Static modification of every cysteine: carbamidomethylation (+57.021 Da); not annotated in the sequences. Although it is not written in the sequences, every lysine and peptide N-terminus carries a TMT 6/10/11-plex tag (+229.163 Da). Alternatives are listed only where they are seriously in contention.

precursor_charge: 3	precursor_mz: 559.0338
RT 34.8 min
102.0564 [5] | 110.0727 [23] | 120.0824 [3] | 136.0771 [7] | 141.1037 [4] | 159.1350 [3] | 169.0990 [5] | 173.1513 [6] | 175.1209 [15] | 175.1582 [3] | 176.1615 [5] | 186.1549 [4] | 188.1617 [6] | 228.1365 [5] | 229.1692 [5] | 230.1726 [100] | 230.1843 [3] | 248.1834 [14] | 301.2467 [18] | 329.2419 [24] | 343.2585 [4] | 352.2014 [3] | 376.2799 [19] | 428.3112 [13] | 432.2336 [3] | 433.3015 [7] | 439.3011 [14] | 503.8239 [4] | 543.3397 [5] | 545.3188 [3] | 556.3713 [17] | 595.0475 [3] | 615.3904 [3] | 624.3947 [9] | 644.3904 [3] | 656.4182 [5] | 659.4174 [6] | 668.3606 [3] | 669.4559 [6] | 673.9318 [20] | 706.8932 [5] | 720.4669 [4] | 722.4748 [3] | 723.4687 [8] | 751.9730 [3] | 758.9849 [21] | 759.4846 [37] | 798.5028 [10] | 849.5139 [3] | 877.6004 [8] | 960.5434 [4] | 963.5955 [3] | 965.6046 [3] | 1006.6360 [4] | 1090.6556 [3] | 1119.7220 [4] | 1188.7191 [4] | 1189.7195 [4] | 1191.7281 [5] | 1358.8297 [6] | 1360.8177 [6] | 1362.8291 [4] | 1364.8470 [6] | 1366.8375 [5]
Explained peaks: 102.0564 E immonium | 230.1726 cleaved tag | 301.2467 a1 | 329.2419 b1 | 376.2799 y1 | 428.3112 b2 | 439.3011 y4^2 | 503.8239 y5^2 | 556.3713 b3 | 615.3904 y7-H2O^2 | 624.3947 y7^2 | 669.4559 b4 | 673.9318 y8^2 | 798.5028 b5 | 877.6004 y4 | 1006.6360 y5 | 1119.7220 y6
Top hit: VVQLEGSKK
Reliability: very strong
Chemical formula: C67[13C]12H138N15[15N]3O20; Calculated monoisotopic mass: 1674.0648 Da; Precursor error: +8.8 ppm; Bonds covered: 6 of 8; Source protein: 6-phosphogluconate dehydrogenase, decarboxylating (Pgd, Q9DCD0); Residues: 309-317; Order not fixed by the main ion series: G6-K8

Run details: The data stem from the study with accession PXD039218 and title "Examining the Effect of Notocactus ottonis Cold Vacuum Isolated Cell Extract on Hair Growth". Sample details: organism: Mus musculus; material: skin; treatment: vehicle (propylene glycol, ethanol, water); time: 1 week; fraction: 4. The digesting enzyme was trypsin. The measurements used Q Exactive as the mass spectrometer and HCD for fragmentation.